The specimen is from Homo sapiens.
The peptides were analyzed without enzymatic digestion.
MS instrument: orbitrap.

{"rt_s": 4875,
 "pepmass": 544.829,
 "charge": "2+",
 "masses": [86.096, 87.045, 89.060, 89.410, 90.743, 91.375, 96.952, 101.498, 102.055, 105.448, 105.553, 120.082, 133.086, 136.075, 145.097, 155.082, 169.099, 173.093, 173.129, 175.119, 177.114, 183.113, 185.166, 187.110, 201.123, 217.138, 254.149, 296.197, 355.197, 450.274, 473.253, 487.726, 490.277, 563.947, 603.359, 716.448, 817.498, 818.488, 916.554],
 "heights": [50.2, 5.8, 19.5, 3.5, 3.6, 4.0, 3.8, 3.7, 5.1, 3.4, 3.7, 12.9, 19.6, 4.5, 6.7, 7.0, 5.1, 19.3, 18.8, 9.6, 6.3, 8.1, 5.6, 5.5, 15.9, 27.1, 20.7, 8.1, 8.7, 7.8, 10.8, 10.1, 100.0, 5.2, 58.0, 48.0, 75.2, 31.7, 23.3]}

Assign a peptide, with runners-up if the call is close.
ATVTLIPAFR
How sure: confident

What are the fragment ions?
imm(L/I) 86.096; imm(F) 120.082; a(2) 145.097; b(2)-H2O 155.082; b(2) 173.093; internal TV-CO 173.129; y(1) 175.119; internal TV-H2O 183.113; internal TV 201.123; b(3)-H2O 254.149; b(4)-H2O 355.197; y(8)-NH3^2+ 450.274; y(4)-NH3 473.253; y(4) 490.277; y(5) 603.359; y(6) 716.448; y(7) 817.498; y(8) 916.554

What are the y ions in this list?
y1, y4, y5, y6, y7 and y8.